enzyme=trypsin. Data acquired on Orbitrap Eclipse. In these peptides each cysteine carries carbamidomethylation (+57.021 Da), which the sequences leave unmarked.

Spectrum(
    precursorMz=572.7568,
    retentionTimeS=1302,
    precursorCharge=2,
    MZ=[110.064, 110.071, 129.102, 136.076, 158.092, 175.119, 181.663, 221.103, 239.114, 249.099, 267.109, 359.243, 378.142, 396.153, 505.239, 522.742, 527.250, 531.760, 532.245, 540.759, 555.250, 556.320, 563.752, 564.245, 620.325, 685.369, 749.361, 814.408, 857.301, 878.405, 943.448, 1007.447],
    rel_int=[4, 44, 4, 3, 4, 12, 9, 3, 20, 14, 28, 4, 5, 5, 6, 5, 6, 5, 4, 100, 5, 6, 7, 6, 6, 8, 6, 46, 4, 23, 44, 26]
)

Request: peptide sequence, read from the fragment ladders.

Neutral mass 1143.499 Da (precursor m/z 572.7568, 2+).

y fragments, read from the C-terminus, starting with one water and one proton (19.018):
y1 175.119: +156.101 = R
y3 359.243: +184.124 = a gap consistent with A + L/I
y5 620.325: +261.082 = a gap consistent with C(+57.02) + T, or M(+15.99) + N
y6 749.361: +129.036 = E
y7 878.405: +129.044 = E
y8 1007.447: +129.042 = E
Intact peptide (MH+) less the final y ion: 137.06 = H

b series | from N-terminus | start H+ (1.007):
b2 267.109: +266.102 = a gap consistent with E + H
b3 396.153: +129.044 = E
b? 857.301: +461.148 = a stretch that the mass alone does not identify
MH+ - H2O - last b ion: 269.19 = a gap consistent with L/I + R

The complement of y 359.243 lies 71.03 from b 857.301: A
The complement of y 175.119 lies 113.09 from b 857.301: L/I

Combined: HEEE[261.082]ALR. These steps give only the mass of each gap. Each L may be isoleucine.

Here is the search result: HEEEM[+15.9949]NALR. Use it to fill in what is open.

Gap 261.082 -> M[+15.9949]N (261.078)
Total: 1143.498 Da calculated, 1143.499 Da from the precursor.

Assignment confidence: 99%
Fragment assignments:
* 175.119 = y1
* 359.243 = y3
* 620.325 = y5
* 749.361 = y6
* 878.405 = y7
* 1007.447 = y8
* 267.109 = b2
* 396.153 = b3
* 857.301 = b7
* 158.092 = y1-NH3
* 556.320 = y5-CH4SO
* 685.369 = y6-CH4SO
* 814.408 = y7-CH4SO
* 943.448 = y8-CH4SO
* 249.099 = b2-H2O
* 378.142 = b3-H2O
* 239.114 = a2
* 540.759 = prec-CH4SO²⁺
* 563.752 = prec-H2O²⁺
* 564.245 = prec-NH3²⁺
* 110.071 = imm. H